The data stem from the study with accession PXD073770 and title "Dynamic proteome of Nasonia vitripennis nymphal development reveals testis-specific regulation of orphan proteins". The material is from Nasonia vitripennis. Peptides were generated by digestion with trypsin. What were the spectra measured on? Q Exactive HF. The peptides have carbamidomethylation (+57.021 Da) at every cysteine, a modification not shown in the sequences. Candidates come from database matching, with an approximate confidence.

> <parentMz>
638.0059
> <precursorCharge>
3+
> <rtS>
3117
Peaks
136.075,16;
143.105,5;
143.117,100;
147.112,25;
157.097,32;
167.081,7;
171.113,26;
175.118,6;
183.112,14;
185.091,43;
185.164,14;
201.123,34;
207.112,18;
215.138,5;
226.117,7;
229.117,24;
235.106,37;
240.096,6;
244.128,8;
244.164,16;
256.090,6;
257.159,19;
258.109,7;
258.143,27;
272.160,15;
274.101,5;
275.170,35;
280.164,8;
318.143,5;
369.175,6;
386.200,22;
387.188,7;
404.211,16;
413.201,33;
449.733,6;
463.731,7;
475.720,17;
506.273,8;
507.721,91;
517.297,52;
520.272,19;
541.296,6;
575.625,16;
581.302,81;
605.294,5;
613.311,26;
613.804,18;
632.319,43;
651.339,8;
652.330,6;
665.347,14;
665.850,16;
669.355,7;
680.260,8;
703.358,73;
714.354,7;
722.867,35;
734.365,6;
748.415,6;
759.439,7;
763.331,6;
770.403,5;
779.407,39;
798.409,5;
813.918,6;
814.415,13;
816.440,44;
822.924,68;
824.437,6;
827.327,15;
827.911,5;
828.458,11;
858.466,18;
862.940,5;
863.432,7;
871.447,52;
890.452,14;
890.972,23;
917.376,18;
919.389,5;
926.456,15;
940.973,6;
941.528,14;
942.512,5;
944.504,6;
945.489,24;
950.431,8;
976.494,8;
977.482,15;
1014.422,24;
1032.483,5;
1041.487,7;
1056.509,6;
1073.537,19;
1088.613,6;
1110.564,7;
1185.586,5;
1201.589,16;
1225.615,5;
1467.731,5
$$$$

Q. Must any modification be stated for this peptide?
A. Negative.

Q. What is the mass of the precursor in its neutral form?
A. Evaluating 3 × (m/z − 1.00728) gives 1910.996 Da.

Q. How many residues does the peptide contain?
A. The peptide is 17 residues long.

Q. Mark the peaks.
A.
143.117 → a(2)
147.112 → y(1)
157.097 → internal-PS-CO
167.081 → internal-PS-H2O
171.113 → b(2)
183.112 → internal-SI-H2O
185.091 → internal-PS
201.123 → internal-SI
229.117 → internal-ID
240.096 → internal-QE-H2O
244.128 → internal-DK
257.159 → y(2)-H2O
258.109 → internal-QE
258.143 → y(2)-NH3
275.170 → y(2)
386.200 → y(3)-H2O
387.188 → y(3)-NH3
404.211 → y(3)
413.201 → internal-PSID
517.297 → y(4)
541.296 → internal-PSIDK
581.302 → y(15)+++
632.319 → y(5)
665.347 → y(11)++
665.850 → y(11)++ 13C
669.355 → internal-PSIDKQ
703.358 → y(6)
714.354 → y(12)-NH3++
722.867 → y(12)++
770.403 → y(13)-H2O++
779.407 → y(13)++
813.918 → y(14)-H2O++
814.415 → y(14)-NH3++
816.440 → y(7)
822.924 → y(14)++
862.940 → y(15)-NH3++
871.447 → y(15)++
945.489 → y(8)
1056.509 → y(9)-NH3
1073.537 → y(9)
1201.589 → y(10)

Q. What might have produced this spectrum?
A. GIPSIDKQQELADIEQK (confident, 99%)